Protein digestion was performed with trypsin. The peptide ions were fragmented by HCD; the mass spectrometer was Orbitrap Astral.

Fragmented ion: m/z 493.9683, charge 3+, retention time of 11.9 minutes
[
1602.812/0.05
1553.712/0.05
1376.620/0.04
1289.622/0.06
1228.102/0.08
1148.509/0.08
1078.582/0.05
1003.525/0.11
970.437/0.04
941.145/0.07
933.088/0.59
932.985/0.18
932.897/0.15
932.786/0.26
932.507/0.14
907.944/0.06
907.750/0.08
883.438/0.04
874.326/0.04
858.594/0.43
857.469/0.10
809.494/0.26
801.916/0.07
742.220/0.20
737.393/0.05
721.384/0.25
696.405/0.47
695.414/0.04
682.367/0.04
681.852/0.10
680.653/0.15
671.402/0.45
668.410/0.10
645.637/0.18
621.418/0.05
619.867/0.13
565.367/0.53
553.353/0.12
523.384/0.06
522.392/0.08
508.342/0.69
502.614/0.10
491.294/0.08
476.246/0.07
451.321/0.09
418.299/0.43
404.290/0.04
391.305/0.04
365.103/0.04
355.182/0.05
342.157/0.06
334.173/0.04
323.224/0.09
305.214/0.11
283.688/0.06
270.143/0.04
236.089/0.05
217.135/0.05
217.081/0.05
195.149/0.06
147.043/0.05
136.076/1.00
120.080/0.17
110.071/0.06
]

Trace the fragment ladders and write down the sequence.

For precursor m/z 493.9683 and charge 3+: neutral mass 1478.883 Da.

From the C-terminus, the y series, with water plus one proton (19.018) as its origin:
y1 451.321: +432.303 = K(+304.21)
y2 508.342: +57.021 = G
y3 671.402: +163.060 = Y
What is left from the last y ion to MH+: 808.49 = an unassigned stretch

For the b series, read from the N-terminus and start from a proton (1.007):
b1 418.299: +417.292 = L/I with the terminal +304.21
b2 565.367: +147.068 = F
b3 696.405: +131.038 = M
b4 809.494: +113.089 = L/I
Difference between MH+ less water and the last b ion: 652.39 = an unassigned stretch

The sequence assigned to this spectrum is [TMTpro]-LFMIYGK[TMTpro], and its computed mass is 1478.882 Da. The steps do not tell L from I, so the letters chosen there are not shown by the ladders.

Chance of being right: 98%
Fragment annotation: 120.08 -> imm. F; 136.08 -> imm. Y; 305.21 -> whole tag; 334.17 -> internal IYG; 418.30 -> b1; 451.32 -> y1; 508.34 -> y2; 565.37 -> b2; 668.41 -> a3; 671.40 -> y3; 696.41 -> b3; 809.49 -> b4